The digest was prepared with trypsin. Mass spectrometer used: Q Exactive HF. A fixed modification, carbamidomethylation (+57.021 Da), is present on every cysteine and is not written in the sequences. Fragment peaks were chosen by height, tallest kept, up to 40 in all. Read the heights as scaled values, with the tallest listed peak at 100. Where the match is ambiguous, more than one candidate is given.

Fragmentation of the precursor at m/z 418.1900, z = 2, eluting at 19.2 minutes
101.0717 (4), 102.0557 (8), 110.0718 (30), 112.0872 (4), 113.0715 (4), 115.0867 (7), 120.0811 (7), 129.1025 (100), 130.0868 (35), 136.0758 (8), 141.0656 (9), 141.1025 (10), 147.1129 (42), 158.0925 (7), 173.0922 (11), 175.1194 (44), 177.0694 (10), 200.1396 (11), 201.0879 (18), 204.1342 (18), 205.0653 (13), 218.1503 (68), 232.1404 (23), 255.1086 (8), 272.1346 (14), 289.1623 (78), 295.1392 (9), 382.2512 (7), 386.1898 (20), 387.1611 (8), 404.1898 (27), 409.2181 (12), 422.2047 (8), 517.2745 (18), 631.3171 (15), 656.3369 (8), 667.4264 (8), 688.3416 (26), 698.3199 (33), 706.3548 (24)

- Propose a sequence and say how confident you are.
  - M(ox)GNLDNR 99%

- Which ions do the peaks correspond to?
  175.1194 (y1 +R), 289.1623 (y2 +N), 404.1898 (y3 +D), 517.2745 (y4 +L), 631.3171 (y5 +N), 688.3416 (y6 +G), 205.0653 (b2 +M(ox)G), 158.0925 (y1-NH3), 272.1346 (y2-NH3), 387.1611 (y3-NH3), 141.0656 (b2-CH4SO), 255.1086 (b3-CH4SO), 177.0694 (a2), 386.1898 (prec-CH4SO^2), 112.0872 (immonium R-NH3)

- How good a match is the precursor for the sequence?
  The calculated m/z comes out at 418.1900, for an error of +0.1 ppm.